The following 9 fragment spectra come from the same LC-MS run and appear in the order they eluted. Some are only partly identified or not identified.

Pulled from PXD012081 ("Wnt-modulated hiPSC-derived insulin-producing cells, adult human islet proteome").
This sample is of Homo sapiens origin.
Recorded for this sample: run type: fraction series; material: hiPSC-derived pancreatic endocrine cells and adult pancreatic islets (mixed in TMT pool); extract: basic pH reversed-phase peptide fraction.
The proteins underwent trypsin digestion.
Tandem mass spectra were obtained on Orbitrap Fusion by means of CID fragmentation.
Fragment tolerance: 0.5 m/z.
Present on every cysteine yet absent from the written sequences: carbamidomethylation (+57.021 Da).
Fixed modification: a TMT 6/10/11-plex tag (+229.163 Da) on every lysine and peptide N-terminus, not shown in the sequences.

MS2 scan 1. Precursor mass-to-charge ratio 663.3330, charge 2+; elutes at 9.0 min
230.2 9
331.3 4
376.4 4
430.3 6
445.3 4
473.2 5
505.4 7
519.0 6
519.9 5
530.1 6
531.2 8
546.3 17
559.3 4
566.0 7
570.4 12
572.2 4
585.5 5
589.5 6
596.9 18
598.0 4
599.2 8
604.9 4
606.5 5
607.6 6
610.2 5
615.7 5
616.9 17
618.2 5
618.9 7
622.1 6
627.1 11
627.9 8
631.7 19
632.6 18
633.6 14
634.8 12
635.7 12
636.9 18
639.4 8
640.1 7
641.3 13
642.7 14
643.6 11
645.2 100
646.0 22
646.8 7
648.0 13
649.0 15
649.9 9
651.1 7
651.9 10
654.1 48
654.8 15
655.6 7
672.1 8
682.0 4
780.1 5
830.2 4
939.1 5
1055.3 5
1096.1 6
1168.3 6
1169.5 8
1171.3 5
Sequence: none found

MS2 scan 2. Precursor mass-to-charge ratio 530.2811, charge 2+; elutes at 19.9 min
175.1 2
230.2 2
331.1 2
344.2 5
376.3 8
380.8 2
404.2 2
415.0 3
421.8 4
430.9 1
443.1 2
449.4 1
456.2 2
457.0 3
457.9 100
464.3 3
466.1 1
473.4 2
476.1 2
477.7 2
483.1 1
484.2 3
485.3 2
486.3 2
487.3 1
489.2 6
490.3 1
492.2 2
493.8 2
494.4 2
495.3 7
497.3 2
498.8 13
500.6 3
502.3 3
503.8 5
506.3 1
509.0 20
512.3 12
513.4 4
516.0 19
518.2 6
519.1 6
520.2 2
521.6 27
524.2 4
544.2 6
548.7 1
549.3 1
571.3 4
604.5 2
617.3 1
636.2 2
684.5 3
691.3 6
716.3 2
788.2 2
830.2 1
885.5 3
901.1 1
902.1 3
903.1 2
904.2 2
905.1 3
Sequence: unknown

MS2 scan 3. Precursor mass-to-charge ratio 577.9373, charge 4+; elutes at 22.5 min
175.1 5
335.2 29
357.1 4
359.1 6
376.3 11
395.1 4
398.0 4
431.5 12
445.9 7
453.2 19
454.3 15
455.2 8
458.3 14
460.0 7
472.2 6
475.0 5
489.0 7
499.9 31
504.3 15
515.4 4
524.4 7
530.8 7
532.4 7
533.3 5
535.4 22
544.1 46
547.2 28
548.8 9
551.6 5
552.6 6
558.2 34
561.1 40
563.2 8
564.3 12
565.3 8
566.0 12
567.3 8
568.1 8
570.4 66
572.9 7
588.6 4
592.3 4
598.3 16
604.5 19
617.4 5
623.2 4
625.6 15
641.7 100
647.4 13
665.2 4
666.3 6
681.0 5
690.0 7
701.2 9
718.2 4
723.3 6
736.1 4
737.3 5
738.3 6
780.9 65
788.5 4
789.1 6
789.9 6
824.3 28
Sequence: no confident match

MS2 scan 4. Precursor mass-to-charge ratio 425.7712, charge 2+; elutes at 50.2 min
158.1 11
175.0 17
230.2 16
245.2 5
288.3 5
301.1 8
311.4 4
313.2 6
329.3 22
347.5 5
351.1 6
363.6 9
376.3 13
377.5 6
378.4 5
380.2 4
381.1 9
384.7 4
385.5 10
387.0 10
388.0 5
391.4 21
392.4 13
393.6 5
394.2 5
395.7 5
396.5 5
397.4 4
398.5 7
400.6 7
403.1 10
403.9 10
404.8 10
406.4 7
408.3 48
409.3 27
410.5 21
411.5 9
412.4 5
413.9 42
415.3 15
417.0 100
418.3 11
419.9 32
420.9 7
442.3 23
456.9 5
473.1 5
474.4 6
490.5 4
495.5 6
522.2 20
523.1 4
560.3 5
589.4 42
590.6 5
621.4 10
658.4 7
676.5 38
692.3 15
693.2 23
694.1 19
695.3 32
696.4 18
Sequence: no reliable match

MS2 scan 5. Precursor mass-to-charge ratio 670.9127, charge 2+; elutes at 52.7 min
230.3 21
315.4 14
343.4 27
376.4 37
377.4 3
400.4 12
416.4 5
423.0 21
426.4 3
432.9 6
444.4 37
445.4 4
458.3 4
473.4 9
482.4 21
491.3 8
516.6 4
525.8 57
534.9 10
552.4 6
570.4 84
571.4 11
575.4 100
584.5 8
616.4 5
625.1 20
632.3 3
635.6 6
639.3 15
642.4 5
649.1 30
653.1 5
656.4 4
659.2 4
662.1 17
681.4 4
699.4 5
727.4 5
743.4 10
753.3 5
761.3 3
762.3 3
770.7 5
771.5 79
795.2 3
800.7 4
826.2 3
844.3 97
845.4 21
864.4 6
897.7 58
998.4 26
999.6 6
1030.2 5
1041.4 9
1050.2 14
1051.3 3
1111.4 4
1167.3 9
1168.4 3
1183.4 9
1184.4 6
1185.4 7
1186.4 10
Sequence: ITPTEPPK
Match probability: 99%
Competing matches: none close
Mods: only the fixed ones
Precursor mass error: -0.6 ppm
Taxon: Homo sapiens
Stretches of unproven order: none
Annotation:
230.3 21 ?
315.4 14 a1
343.4 27 b1
376.4 37 y1
377.4 3 y1 iso1
400.4 12 ?
416.4 5 a2
423.0 21 ?
426.4 3 b2-H2O
432.9 6 ?
444.4 37 b2
445.4 4 b2 iso1
458.3 4 ?
473.4 9 y2
482.4 21 ?
491.3 8 ?
516.6 4 ?
525.8 57 ?
534.9 10 ?
552.4 6 y3-H2O
570.4 84 y3
571.4 11 y3 iso1
575.4 100 ?
584.5 8 ?
616.4 5 ?
625.1 20 ?
632.3 3 ?
635.6 6 ?
639.3 15 ?
642.4 5 b4
649.1 30 ?
653.1 5 ?
656.4 4 ?
659.2 4 ?
662.1 17 parent-H2O++
681.4 4 ?
699.4 5 ?
727.4 5 ?
743.4 10 ?
753.3 5 ?
761.3 3 ?
762.3 3 ?
770.7 5 ?
771.5 79 b5
795.2 3 ?
800.7 4 y5
826.2 3 ?
844.3 97 ?
845.4 21 ?
864.4 6 ?
897.7 58 y6
998.4 26 ?
999.6 6 ?
1030.2 5 ?
1041.4 9 ?
1050.2 14 ?
1051.3 3 ?
1111.4 4 ?
1167.3 9 ?
1168.4 3 ?
1183.4 9 ?
1184.4 6 ?
1185.4 7 ?
1186.4 10 ?

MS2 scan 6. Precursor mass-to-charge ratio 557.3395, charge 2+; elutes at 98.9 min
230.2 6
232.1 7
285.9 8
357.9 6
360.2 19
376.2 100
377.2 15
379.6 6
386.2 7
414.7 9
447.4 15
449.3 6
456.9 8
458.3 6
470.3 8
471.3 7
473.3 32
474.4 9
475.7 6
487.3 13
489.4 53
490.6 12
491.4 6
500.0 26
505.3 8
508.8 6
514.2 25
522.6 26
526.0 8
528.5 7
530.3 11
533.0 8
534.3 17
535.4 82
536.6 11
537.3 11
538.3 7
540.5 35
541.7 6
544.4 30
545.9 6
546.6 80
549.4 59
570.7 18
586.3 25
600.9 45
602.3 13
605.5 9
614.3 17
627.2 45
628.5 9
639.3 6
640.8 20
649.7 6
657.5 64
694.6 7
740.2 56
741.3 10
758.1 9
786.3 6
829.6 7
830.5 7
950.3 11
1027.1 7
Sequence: RTGLGAPGR
Match probability: 55%
Competing matches: none close
Annotation:
230.2 6 ?
232.1 7 y2
285.9 8 y6++
357.9 6 ?
360.2 19 ?
376.2 100 ?
377.2 15 ?
379.6 6 ?
386.2 7 b1
414.7 9 ?
447.4 15 ?
449.3 6 ?
456.9 8 ?
458.3 6 ?
470.3 8 b2-NH3
471.3 7 ?
473.3 32 ?
474.4 9 ?
475.7 6 ?
487.3 13 b2
489.4 53 ?
490.6 12 ?
491.4 6 ?
500.0 26 ?
505.3 8 ?
508.8 6 ?
514.2 25 ?
522.6 26 ?
526.0 8 ?
528.5 7 ?
530.3 11 ?
533.0 8 ?
534.3 17 ?
535.4 82 ?
536.6 11 ?
537.3 11 ?
538.3 7 ?
540.5 35 ?
541.7 6 ?
544.4 30 b3
545.9 6 ?
546.6 80 ?
549.4 59 ?
570.7 18 ?
586.3 25 ?
600.9 45 ?
602.3 13 ?
605.5 9 ?
614.3 17 ?
627.2 45 y7
628.5 9 ?
639.3 6 ?
640.8 20 ?
649.7 6 ?
657.5 64 b4
694.6 7 ?
740.2 56 ?
741.3 10 ?
758.1 9 ?
786.3 6 ?
829.6 7 ?
830.5 7 ?
950.3 11 ?
1027.1 7 ?

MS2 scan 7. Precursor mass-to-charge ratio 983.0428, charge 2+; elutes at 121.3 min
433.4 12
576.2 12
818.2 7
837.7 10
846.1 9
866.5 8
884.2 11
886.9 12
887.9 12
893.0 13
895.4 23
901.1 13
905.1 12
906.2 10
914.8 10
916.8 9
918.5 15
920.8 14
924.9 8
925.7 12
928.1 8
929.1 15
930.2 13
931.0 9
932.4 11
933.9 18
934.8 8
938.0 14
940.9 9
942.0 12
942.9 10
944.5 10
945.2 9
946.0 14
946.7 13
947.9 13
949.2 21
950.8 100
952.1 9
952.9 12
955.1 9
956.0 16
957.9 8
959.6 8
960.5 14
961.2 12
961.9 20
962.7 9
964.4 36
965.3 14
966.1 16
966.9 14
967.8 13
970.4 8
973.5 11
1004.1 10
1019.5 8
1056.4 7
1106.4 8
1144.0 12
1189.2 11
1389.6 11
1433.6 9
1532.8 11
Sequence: GSSDELQCTLLVGK
Match probability: 90%
Competing matches: none close
Mods: only the fixed ones
Precursor mass error: +2.9 ppm
Taxon: Homo sapiens
Stretches of unproven order: G1-D4, E5-L6, T9-L11, G13-K14
Annotation:
433.4 12 y2
576.2 12 b4
818.2 7 b6
837.7 10 ?
846.1 9 ?
866.5 8 ?
884.2 11 ?
886.9 12 ?
887.9 12 ?
893.0 13 ?
895.4 23 ?
901.1 13 ?
905.1 12 ?
906.2 10 ?
914.8 10 ?
916.8 9 ?
918.5 15 ?
920.8 14 ?
924.9 8 ?
925.7 12 ?
928.1 8 ?
929.1 15 ?
930.2 13 ?
931.0 9 ?
932.4 11 ?
933.9 18 ?
934.8 8 ?
938.0 14 ?
940.9 9 ?
942.0 12 ?
942.9 10 ?
944.5 10 ?
945.2 9 ?
946.0 14 ?
946.7 13 ?
947.9 13 ?
949.2 21 ?
950.8 100 ?
952.1 9 ?
952.9 12 ?
955.1 9 ?
956.0 16 ?
957.9 8 ?
959.6 8 ?
960.5 14 ?
961.2 12 ?
961.9 20 ?
962.7 9 ?
964.4 36 ?
965.3 14 ?
966.1 16 ?
966.9 14 ?
967.8 13 ?
970.4 8 ?
973.5 11 ?
1004.1 10 ?
1019.5 8 y7
1056.4 7 ?
1106.4 8 b8
1144.0 12 ?
1189.2 11 ?
1389.6 11 y10
1433.6 9 b11
1532.8 11 b12

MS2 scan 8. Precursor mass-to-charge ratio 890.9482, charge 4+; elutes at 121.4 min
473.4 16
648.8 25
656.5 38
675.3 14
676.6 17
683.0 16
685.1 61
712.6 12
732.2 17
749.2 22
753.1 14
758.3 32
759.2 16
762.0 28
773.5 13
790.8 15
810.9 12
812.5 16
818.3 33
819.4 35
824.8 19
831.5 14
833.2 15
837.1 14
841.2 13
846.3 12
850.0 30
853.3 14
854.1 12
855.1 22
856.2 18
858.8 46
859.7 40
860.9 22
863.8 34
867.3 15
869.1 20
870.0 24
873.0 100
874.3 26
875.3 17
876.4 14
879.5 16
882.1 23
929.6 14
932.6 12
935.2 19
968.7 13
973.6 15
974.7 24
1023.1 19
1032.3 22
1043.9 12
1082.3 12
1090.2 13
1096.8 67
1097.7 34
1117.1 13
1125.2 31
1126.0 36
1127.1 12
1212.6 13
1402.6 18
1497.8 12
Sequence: unassigned

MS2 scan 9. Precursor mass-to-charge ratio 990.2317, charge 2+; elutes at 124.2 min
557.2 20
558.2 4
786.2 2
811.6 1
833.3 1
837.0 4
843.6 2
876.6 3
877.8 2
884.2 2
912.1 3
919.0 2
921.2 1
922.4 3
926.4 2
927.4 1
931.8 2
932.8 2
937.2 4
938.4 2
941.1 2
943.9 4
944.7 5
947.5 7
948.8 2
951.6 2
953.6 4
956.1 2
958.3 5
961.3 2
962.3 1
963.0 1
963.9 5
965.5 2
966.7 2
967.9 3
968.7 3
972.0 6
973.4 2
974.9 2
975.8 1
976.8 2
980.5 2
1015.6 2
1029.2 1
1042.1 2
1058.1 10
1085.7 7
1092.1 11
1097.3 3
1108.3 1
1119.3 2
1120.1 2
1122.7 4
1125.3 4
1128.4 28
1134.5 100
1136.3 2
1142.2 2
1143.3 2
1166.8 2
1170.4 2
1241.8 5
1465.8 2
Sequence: no reliable match